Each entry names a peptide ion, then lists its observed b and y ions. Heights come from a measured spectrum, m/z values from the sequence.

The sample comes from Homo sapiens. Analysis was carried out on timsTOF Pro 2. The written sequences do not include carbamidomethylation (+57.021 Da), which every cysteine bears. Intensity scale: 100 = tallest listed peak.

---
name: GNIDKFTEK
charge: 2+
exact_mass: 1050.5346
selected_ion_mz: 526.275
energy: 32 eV
peaks:
  - {peak_mz: 377.203, rel: 100, label: "y3+"}
  - {peak_mz: 524.271, rel: 21, label: "y4+"}
  - {peak_mz: 652.366, rel: 92, label: "y5+"}
  - {peak_mz: 675.346, rel: 61, label: "b6+"}
  - {peak_mz: 767.393, rel: 45, label: "y6+"}
  - {peak_mz: 776.394, rel: 47, label: "b7+"}
  - {peak_mz: 880.477, rel: 51, label: "y7+"}
  - {peak_mz: 905.436, rel: 63, label: "b8+"}

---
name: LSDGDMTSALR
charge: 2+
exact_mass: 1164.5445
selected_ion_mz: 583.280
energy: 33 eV
peaks:
  - {peak_mz: 288.203, rel: 65, label: "y2+"}
  - {peak_mz: 316.150, rel: 45, label: "b3+"}
  - {peak_mz: 359.240, rel: 32, label: "y3+"}
  - {peak_mz: 373.172, rel: 47, label: "b4+"}
  - {peak_mz: 793.387, rel: 34, label: "y7+"}
  - {peak_mz: 850.409, rel: 72, label: "y8+"}
  - {peak_mz: 965.436, rel: 100, label: "y9+"}
  - {peak_mz: 1052.468, rel: 74, label: "y10+"}

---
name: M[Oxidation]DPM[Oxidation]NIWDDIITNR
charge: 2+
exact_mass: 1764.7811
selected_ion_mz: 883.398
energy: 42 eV
peaks:
  - {peak_mz: 503.294, rel: 37, label: "y4+"}
  - {peak_mz: 734.285, rel: 100, label: "b6+"}
  - {peak_mz: 846.432, rel: 12, label: "y7+"}
  - {peak_mz: 1032.511, rel: 45, label: "y8+"}
  - {peak_mz: 1145.595, rel: 66, label: "y9+"}
  - {peak_mz: 1259.638, rel: 26, label: "y10+"}
  - {peak_mz: 1376.586, rel: 43, label: "b11+"}

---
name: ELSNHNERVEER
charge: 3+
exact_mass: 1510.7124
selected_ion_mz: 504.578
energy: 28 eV
peaks:
  - {peak_mz: 304.162, rel: 26, label: "y2+"}
  - {peak_mz: 409.212, rel: 38, label: "y6++"}
  - {peak_mz: 433.204, rel: 16, label: "y3+"}
  - {peak_mz: 466.233, rel: 23, label: "y7++"}
  - {peak_mz: 490.731, rel: 32, label: "b8++"}
  - {peak_mz: 532.273, rel: 5, label: "y4+"}
  - {peak_mz: 534.763, rel: 28, label: "y8++"}
  - {peak_mz: 540.265, rel: 15, label: "b9++"}
  - {peak_mz: 591.784, rel: 19, label: "y9++"}
  - {peak_mz: 635.300, rel: 100, label: "y10++"}
  - {peak_mz: 669.308, rel: 7, label: "b11++"}
  - {peak_mz: 688.374, rel: 10, label: "y5+"}
  - {peak_mz: 691.842, rel: 18, label: "y11++"}
  - {peak_mz: 931.459, rel: 11, label: "y7+"}
  - {peak_mz: 980.454, rel: 16, label: "b8+"}